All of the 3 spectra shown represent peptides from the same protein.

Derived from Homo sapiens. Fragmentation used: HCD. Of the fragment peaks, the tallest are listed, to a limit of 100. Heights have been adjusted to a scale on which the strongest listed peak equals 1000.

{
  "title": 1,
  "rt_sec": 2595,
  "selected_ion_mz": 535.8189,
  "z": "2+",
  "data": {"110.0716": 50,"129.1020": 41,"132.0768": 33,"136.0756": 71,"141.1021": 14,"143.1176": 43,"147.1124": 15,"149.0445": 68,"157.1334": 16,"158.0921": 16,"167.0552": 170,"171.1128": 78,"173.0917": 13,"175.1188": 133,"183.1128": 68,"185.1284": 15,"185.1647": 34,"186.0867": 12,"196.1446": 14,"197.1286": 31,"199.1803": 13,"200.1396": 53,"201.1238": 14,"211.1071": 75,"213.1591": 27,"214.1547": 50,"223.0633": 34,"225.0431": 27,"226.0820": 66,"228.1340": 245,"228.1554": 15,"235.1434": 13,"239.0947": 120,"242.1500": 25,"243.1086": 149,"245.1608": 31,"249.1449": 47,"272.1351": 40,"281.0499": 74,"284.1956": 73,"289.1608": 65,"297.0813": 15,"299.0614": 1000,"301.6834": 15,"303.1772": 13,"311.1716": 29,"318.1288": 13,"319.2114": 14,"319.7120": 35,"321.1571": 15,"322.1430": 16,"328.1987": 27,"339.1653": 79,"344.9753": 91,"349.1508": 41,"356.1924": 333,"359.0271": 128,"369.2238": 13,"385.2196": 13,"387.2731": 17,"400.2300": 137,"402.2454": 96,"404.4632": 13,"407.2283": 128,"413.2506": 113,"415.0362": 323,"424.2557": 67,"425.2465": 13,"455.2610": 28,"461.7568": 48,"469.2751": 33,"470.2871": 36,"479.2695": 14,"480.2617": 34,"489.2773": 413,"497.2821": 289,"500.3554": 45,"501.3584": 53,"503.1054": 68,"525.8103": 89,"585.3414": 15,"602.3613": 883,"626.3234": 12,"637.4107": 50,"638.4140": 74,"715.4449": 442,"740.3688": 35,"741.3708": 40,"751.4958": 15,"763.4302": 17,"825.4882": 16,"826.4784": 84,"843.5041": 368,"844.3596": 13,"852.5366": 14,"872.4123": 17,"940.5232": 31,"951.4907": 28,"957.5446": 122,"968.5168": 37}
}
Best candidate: INQILSLNR
Match probability: 99%
Close rivals: none
Assigned peaks: [(175.12, "y1"), (289.16, "y2"), (402.25, "y3"), (489.28, "y4"), (602.36, "y5"), (301.68, "y5²⁺"), (715.44, "y6"), (843.50, "y7"), (957.54, "y8"), (228.13, "b2"), (356.19, "b3"), (469.28, "b4"), (158.09, "y1-NH3"), (272.14, "y2-NH3"), (385.22, "y3-NH3"), (825.49, "y7-H2O"), (826.48, "y7-NH3"), (413.25, "y7-H2O²⁺"), (940.52, "y8-NH3"), (211.11, "b2-NH3"), (339.17, "b3-NH3"), (200.14, "a2"), (328.20, "a3"), (183.11, "LS-H2O internal"), (201.12, "LS internal"), (214.15, "QI-CO internal"), (242.15, "QI internal"), (243.11, "NQ internal")]

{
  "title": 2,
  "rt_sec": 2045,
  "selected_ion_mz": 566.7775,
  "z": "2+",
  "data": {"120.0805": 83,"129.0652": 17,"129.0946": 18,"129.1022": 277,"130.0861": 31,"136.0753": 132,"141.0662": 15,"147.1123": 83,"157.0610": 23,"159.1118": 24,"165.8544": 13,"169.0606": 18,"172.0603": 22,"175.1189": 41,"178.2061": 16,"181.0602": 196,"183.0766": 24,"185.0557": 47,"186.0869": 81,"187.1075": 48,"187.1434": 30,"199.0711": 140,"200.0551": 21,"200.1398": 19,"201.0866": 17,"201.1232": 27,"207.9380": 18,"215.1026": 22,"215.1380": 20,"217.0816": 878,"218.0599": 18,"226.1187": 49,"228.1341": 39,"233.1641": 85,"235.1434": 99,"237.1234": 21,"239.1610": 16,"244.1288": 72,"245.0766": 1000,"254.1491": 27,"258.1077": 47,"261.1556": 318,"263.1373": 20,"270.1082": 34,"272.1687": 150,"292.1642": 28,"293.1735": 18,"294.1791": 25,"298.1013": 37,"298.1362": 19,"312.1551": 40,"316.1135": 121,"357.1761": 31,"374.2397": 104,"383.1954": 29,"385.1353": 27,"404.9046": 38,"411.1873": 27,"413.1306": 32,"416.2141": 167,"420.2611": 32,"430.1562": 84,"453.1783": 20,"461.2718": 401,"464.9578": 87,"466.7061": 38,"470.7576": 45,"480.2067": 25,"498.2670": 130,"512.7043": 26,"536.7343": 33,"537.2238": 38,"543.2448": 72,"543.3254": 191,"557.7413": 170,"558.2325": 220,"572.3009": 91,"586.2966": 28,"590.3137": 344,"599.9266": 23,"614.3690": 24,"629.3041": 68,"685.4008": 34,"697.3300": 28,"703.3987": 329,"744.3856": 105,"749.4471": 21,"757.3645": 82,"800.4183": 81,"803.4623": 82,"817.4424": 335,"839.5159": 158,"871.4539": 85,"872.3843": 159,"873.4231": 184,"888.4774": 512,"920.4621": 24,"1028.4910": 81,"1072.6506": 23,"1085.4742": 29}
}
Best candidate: DEANLESLNK
Match probability: 99%
Close rivals: none
Assigned peaks: [(147.11, "y1"), (261.16, "y2"), (374.24, "y3"), (461.27, "y4"), (590.31, "y5"), (703.40, "y6"), (817.44, "y7"), (888.48, "y8"), (245.08, "b2"), (316.11, "b3"), (430.16, "b4"), (543.24, "b5"), (129.10, "y1-H2O"), (130.09, "y1-NH3"), (244.13, "y2-NH3"), (572.30, "y5-H2O"), (800.42, "y7-NH3"), (871.45, "y8-NH3"), (298.10, "b3-H2O"), (413.13, "b4-NH3"), (217.08, "a2"), (183.08, "EA-H2O internal"), (186.09, "AN internal"), (200.14, "NL-CO internal"), (201.09, "EA internal"), (201.12, "SL internal"), (228.13, "NL internal"), (357.18, "NLE internal")]

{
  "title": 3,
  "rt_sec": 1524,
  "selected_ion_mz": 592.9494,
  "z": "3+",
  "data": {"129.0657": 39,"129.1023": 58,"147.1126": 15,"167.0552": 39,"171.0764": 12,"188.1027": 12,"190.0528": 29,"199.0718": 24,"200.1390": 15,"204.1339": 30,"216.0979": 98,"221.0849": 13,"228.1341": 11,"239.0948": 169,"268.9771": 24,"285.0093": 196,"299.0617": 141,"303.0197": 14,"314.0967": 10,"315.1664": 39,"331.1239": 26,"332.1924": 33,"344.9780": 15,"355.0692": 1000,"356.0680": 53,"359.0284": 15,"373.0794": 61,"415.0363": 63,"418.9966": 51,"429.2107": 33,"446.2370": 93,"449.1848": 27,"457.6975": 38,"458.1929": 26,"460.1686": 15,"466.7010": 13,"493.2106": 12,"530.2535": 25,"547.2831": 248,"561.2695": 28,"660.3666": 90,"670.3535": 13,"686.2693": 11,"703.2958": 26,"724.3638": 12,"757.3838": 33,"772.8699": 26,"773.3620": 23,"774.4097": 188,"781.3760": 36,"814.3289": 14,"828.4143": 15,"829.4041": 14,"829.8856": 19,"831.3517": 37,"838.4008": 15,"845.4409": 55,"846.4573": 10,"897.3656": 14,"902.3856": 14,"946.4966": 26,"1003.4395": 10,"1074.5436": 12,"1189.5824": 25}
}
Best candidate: TNDEKDQTANLTNQGK
Match probability: 99%
Close rivals: none
Assigned peaks: [(147.11, "y1"), (204.13, "y2"), (332.19, "y3"), (446.24, "y4"), (547.28, "y5"), (660.37, "y6"), (774.41, "y7"), (845.44, "y8"), (946.50, "y9"), (1074.54, "y10"), (1189.58, "y11"), (781.38, "y14²⁺"), (838.40, "y15²⁺"), (216.10, "b2"), (331.12, "b3"), (460.17, "b4"), (703.30, "b6"), (831.35, "b7"), (466.70, "b8²⁺"), (1003.44, "b9"), (129.10, "y1-H2O"), (315.17, "y3-NH3"), (429.21, "y4-NH3"), (530.25, "y5-NH3"), (757.38, "y7-NH3"), (828.41, "y8-NH3"), (772.87, "y14-NH3²⁺"), (829.89, "y15-NH3²⁺"), (199.07, "b2-NH3"), (314.10, "b3-NH3"), (686.27, "b6-NH3"), (814.33, "b7-NH3"), (457.70, "b8-H2O²⁺"), (458.19, "b8-NH3²⁺"), (493.21, "b9-H2O²⁺"), (188.10, "a2"), (200.14, "NL-CO internal"), (228.13, "NL internal")]

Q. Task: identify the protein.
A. Solute carrier organic anion transporter family member 1B1 (SLCO1B1, Q9Y6L6).

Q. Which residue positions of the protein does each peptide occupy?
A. INQILSLNR (144-152), TNDEKDQTANLTNQGK (301-316), DEANLESLNK (666-675).

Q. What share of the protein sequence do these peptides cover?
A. covered=35; length=691 residues; coverage=5%